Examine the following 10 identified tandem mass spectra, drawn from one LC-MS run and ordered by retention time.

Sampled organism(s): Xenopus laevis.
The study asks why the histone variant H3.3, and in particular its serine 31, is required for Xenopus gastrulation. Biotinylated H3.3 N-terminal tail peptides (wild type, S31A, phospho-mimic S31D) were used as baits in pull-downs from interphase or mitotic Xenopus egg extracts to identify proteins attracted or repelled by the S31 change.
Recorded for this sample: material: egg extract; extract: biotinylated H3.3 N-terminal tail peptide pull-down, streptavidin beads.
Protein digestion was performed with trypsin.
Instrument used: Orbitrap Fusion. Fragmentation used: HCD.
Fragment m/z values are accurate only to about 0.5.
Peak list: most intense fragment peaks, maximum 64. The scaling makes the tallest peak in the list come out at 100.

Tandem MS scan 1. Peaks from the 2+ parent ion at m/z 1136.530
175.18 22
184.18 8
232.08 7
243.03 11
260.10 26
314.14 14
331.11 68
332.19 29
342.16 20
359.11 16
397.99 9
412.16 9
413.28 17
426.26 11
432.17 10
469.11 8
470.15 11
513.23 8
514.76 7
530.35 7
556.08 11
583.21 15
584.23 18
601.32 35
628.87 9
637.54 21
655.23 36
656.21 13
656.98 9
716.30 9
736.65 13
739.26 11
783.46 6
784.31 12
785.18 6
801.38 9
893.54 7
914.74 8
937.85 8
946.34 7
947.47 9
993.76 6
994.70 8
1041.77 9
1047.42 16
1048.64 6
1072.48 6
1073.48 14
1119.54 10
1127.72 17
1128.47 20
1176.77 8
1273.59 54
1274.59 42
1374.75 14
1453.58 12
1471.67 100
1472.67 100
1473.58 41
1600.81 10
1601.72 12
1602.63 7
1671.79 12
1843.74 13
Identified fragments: 175.18 = y1; 232.08 = a2; 243.03 = b2-NH3; 260.10 = b2; 331.11 = a3; 342.16 = b3-NH3; 359.11 = b3; 412.16 = b4-H2O; 413.28 = b4-NH3; 469.11 = b5-H2O; 470.15 = b5-NH3; 513.23 = y4-NH3; 530.35 = y4; 583.21 = b6-H2O; 584.23 = b6-NH3; 601.32 = y5 or b6; 637.54 = y11^2; 655.23 = b7-NH3; 656.21 = b7-NH3 iso1; 716.30 = y6; 736.65 = y13^2; 783.46 = b8-H2O; 784.31 = b8-NH3; 785.18 = b8-NH3 iso1; 801.38 = b8; 893.54 = y16^2; 946.34 = y8; 1047.42 = y9; 1072.48 = y20^2; 1127.72 = precursor-H2O^2; 1176.77 = y10; 1273.59 = y11; 1274.59 = y11 iso1; 1374.75 = y12; 1471.67 = y13; 1472.67 = y13 iso1; 1600.81 = y14; 1671.79 = y15 or b16
Top candidate: QMVAGNAEPTPETTEDAQNIR (confidence 99%)
Neutral mass: 2271.045 Da

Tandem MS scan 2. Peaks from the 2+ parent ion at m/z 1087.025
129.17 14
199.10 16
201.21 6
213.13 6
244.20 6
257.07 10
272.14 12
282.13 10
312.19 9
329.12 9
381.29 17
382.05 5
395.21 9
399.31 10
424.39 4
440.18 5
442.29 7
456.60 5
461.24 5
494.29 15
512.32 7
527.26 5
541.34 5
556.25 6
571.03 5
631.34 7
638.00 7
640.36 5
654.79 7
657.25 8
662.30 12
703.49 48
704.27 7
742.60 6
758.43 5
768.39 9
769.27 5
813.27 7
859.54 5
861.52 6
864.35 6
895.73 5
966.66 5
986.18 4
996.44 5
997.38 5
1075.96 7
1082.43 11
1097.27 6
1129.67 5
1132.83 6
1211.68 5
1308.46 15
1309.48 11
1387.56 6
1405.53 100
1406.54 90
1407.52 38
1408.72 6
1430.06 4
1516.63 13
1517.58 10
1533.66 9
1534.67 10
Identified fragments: 199.10 = b2; 272.14 = y2; 312.19 = b3; 381.29 = b4-H2O; 399.31 = b4; 494.29 = b5-H2O; 512.32 = b5; 640.36 = b6; 654.79 = y12^2; 662.30 = y6; 703.49 = y13^2; 768.39 = b7; 769.27 = b7 iso1; 864.35 = y8; 1082.43 = y10; 1308.46 = y12; 1309.48 = y12 iso1; 1387.56 = y13-H2O; 1405.53 = y13; 1406.54 = y13 iso1; 1516.63 = y14-NH3; 1517.58 = y14-NH3 iso1; 1533.66 = y14; 1534.67 = y14 iso1
Top candidate: VVLSLQQPPESMSDSSSEPR (confidence 99%)
Neutral mass: 2172.035 Da

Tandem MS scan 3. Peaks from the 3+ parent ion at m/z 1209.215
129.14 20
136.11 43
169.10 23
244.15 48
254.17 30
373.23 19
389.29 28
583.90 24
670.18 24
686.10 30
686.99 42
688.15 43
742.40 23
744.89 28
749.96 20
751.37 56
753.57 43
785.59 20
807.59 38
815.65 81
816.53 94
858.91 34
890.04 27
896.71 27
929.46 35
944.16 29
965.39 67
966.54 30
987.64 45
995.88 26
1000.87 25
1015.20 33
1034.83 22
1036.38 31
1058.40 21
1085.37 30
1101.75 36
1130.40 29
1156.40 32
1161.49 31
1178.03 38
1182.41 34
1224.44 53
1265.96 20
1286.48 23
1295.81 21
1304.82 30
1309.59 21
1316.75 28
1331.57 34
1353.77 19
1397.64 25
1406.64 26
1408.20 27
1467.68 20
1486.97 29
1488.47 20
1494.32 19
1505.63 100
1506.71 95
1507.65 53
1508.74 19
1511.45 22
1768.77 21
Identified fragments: 129.14 = y1-H2O; 136.11 = immonium Y; 244.15 = b2; 670.18 = b6-NH3; 686.99 = b12^2; 751.37 = b13^2; 753.57 = y13^2; 815.65 = b14^2; 929.46 = b8; 965.39 = y8; 966.54 = y8 iso1; 995.88 = b17-NH3^2 or b17-H2O^2; 1036.38 = y9; 1058.40 = b9; 1286.48 = b22-H2O^2; 1295.81 = b22^2; 1331.57 = b23^2; 1488.47 = y13-NH3; 1505.63 = y13; 1506.71 = y13 iso1
Top candidate: NETDQVNKEANEEEIYTIPNEEAPTFENETK (confidence 90%)
Neutral mass: 3624.623 Da

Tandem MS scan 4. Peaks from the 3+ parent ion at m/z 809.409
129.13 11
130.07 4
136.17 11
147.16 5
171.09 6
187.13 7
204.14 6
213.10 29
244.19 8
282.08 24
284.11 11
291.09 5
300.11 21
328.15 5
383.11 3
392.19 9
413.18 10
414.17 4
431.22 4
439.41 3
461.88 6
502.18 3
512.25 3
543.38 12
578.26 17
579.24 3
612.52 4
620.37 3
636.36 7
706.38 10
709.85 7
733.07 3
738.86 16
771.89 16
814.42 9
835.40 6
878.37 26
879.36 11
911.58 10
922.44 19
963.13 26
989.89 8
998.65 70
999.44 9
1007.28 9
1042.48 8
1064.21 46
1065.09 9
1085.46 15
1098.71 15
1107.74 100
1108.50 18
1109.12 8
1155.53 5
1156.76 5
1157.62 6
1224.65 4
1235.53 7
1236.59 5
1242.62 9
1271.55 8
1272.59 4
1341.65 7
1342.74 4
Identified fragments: 129.13 = y1-H2O; 136.17 = immonium Y; 147.16 = y1; 187.13 = y2-NH3; 204.14 = y2; 213.10 = b2; 282.08 = b3-H2O; 291.09 = y3; 300.11 = b3; 392.19 = y4; 413.18 = b4-H2O; 414.17 = b4-H2O iso1; 431.22 = b4; 502.18 = b5; 543.38 = y10^2; 578.26 = y6; 579.24 = y6 iso1; 706.38 = y7; 738.86 = y21^3; 771.89 = y22^3; 814.42 = b8-H2O; 835.40 = y8; 911.58 = y17^2; 922.44 = y9; 963.13 = y18^2; 998.65 = y19^2; 1042.48 = b10; 1064.21 = y20^2; 1085.46 = y10; 1098.71 = y21-H2O^2; 1107.74 = y21^2; 1155.53 = b11; 1224.65 = b12-H2O; 1242.62 = b12; 1271.55 = y12; 1272.59 = y12 iso1; 1341.65 = b13; 1342.74 = b13 iso1
Top candidate: [Acetyl]-AVSMACARPLISVYSEKGETSGK (confidence 99%)
Neutral mass: 2425.205 Da

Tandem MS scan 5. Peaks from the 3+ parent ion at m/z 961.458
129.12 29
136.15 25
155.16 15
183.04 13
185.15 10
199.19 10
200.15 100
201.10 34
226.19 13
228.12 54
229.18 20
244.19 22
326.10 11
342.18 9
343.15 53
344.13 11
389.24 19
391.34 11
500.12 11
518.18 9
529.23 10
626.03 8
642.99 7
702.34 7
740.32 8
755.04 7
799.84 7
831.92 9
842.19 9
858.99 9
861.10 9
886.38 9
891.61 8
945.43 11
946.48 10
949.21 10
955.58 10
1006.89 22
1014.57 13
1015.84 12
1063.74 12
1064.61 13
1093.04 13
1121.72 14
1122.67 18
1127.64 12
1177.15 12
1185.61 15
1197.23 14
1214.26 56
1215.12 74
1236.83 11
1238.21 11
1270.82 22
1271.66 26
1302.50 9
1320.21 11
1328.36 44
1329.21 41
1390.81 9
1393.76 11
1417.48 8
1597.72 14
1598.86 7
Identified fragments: 129.12 = y1-H2O; 136.15 = immonium Y; 200.15 = a2; 228.12 = b2; 326.10 = b3-NH3; 343.15 = b3; 389.24 = y3; 518.18 = y4; 886.38 = y15^2; 955.58 = precursor-H2O^3; 1006.89 = y17^2; 1014.57 = y8; 1121.72 = y19^2; 1127.64 = y9; 1185.61 = y20^2; 1214.26 = y21^2; 1270.82 = y22^2; 1328.36 = y23^2
Top candidate: NIDIGQDDIQSSPEKDLGEFYEIEK (confidence 99%)
Neutral mass: 2881.352 Da

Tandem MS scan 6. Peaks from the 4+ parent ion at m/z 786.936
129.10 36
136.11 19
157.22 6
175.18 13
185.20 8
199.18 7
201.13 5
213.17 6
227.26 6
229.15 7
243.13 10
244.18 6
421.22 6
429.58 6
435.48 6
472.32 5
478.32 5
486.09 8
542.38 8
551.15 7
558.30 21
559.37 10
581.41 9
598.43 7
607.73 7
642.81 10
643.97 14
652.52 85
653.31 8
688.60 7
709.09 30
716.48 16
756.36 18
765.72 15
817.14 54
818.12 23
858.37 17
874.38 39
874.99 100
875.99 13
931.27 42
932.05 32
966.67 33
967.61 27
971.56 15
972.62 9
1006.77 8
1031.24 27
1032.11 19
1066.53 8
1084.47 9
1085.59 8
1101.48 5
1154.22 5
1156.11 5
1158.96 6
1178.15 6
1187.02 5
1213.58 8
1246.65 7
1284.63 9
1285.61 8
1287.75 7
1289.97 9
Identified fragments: 157.22 = y1-H2O; 175.18 = y1; 472.32 = a5; 642.81 = b13^2; 652.52 = y11^2; 709.09 = y12^2; 765.72 = y13^2; 817.14 = y14^2; 858.37 = b9; 874.38 = y15^2; 931.27 = y16^2; 966.67 = y17^2; 971.56 = b10; 972.62 = b10 iso1; 1031.24 = y18^2; 1066.53 = b11-H2O; 1084.47 = b11; 1213.58 = b12; 1284.63 = b13; 1285.61 = b13 iso1
Top candidate: KEGNASGITLLEALDCIIPPQRPTNKPLR (confidence 99%)
Neutral mass: 3143.715 Da

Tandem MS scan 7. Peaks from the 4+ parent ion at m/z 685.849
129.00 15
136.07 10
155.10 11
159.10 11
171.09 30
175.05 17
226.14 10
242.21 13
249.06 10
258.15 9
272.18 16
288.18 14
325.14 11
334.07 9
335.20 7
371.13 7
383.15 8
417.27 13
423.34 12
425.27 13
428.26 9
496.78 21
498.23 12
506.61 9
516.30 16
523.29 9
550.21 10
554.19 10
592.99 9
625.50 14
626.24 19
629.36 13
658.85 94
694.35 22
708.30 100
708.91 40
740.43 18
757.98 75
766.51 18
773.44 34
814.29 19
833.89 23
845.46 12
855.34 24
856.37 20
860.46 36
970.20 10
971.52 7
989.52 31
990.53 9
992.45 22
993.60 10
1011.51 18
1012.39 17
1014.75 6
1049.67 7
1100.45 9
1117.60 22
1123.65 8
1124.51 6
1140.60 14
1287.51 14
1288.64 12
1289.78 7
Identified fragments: 159.10 = immonium W; 171.09 = b2; 175.05 = y1; 242.21 = b3; 288.18 = y2; 371.13 = y5^2; 425.27 = y3; 428.26 = y6^2; 554.19 = y4; 740.43 = y5; 766.51 = y12^2; 833.89 = y21^3; 855.34 = y6; 1011.51 = y8; 1123.65 = y18^2; 1140.60 = y9; 1287.51 = y10; 1288.64 = y10 iso1
Top candidate: IGAPGVEEIKTNPFFEGVDWEHIR (confidence 99%)
Neutral mass: 2739.367 Da

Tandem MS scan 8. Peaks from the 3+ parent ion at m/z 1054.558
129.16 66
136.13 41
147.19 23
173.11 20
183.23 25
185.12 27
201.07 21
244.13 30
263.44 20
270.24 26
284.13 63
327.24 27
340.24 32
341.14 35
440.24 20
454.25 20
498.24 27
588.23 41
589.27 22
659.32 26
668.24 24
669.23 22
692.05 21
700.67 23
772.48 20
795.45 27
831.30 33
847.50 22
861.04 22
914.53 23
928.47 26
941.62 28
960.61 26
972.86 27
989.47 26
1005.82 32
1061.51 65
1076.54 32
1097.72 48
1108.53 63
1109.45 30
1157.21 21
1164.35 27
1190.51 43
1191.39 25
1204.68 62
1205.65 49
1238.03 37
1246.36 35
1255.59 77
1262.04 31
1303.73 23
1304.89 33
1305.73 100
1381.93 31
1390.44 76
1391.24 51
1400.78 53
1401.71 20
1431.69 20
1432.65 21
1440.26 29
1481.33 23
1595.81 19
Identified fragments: 136.13 = immonium Y; 284.13 = b3; 440.24 = b5; 588.23 = y6; 659.32 = y7; 772.48 = y8; 989.47 = y10; 1005.82 = y19^2; 1076.54 = y11; 1097.72 = y21^2; 1204.68 = y12 or y23^2; 1262.04 = y24^2; 1304.89 = y25^2; 1390.44 = y27^2; 1431.69 = y14; 1432.65 = y14 iso1
Top candidate: LGLVGLSNTLAIEGTKYNIQSNCIAPTAGSR (confidence 99%)
Neutral mass: 3160.652 Da

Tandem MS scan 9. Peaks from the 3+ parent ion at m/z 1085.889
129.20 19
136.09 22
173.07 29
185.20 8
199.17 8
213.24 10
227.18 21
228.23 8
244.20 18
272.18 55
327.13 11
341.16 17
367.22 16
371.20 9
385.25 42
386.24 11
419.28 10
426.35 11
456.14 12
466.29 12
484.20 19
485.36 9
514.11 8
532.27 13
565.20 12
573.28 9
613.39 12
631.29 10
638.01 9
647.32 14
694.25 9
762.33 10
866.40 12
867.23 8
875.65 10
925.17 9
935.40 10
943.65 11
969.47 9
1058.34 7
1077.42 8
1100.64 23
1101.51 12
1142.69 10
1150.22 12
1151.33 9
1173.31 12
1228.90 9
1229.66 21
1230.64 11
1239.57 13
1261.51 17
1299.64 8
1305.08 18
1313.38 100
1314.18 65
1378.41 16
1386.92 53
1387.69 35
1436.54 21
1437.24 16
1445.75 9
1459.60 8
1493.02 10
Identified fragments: 173.07 = b2; 244.20 = a3 or y2-H2O; 272.18 = b3; 367.22 = b4-H2O; 385.25 = b4; 386.24 = b4 iso1; 466.29 = b5-H2O; 484.20 = b5; 613.39 = b6-H2O; 631.29 = b6 or y12^2; 647.32 = y6; 762.33 = y7; 943.65 = y18^2; 1100.64 = y20^2; 1101.51 = y10; 1150.22 = y21^2; 1261.51 = y12; 1305.08 = b25^2; 1313.38 = y25^2; 1386.92 = y26^2; 1436.54 = y27^2; 1493.02 = y28^2
Top candidate: TAVLVFPASAVWQGLQVQVGCHSDDLGSKDK (confidence 90%)
Neutral mass: 3254.645 Da

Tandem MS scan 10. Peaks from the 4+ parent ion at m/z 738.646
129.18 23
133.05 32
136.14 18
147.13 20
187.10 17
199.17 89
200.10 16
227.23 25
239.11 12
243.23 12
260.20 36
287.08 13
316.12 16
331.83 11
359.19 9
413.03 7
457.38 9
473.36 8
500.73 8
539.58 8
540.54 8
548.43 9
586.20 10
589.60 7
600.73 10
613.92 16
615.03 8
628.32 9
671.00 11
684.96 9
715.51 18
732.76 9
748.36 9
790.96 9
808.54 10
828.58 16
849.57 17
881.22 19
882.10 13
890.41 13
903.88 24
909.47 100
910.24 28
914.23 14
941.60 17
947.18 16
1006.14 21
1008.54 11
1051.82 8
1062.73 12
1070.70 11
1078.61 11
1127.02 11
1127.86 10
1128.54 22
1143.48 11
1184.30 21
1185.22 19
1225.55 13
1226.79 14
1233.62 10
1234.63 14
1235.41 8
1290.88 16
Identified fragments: 147.13 = y1; 199.17 = a2; 227.23 = b2; 243.23 = y2-NH3; 260.20 = y2; 359.19 = y3; 671.00 = y11^2 or b17^3; 684.96 = b12^2; 715.51 = y6; 828.58 = y7; 849.57 = y14^2; 890.41 = y22^3; 909.47 = y23^3; 941.60 = y8; 947.18 = y24^3; 1006.14 = b17^2; 1008.54 = b9; 1062.73 = b18^2; 1078.61 = y9
Top candidate: IIGPLRDNEVFNQDDFHLLENLVLK (confidence 99%)
Neutral mass: 2950.555 Da